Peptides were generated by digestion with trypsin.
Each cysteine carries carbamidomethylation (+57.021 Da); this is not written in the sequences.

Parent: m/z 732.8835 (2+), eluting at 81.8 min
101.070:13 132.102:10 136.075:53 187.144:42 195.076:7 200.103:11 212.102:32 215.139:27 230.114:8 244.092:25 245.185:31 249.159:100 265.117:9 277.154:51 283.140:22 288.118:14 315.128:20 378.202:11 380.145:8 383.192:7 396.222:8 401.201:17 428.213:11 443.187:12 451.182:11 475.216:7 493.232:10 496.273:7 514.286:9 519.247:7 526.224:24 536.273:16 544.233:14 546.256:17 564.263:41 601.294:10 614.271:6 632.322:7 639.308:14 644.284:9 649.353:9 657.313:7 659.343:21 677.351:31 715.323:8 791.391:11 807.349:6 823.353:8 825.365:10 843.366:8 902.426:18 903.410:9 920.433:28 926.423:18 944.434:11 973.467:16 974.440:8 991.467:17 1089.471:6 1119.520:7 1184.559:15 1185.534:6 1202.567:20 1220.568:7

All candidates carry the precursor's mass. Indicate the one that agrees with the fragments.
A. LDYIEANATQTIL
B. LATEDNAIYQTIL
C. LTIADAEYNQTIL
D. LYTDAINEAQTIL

D = LYTDAINEAQTIL. Matched b and y ions per candidate: 5 for A, 7 for B, 7 for C and 12 for D.

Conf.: 99%
Peak identities: imm. Q = 101.07, y1 = 132.10, imm. Y = 136.08, TI-CO internal = 187.14, AQ internal = 200.10, QT-H2O internal = 212.10, TI internal = 215.14, QT internal = 230.11, NE internal = 244.09, y2 = 245.19, a2 = 249.16, YT internal = 265.12, b2 = 277.15, TDA internal = 288.12, NEA internal = 315.13, b3 = 378.20, YTD internal = 380.15, TDAI internal = 401.20, AINE internal = 428.21, NEAQ internal = 443.19, YTDA internal = 451.18, b4-H2O = 475.22, b4 = 493.23, a5 = 536.27, b5-H2O = 546.26, b5 = 564.26, a6 = 649.35, b6-H2O = 659.34, b6 = 677.35, b7 = 791.39, b8-H2O = 902.43, b8-NH3 = 903.41, b8 = 920.43, b9-H2O = 973.47, b9-NH3 = 974.44, b9 = 991.47, b10 = 1119.52, b11-H2O = 1202.57, b11 = 1220.57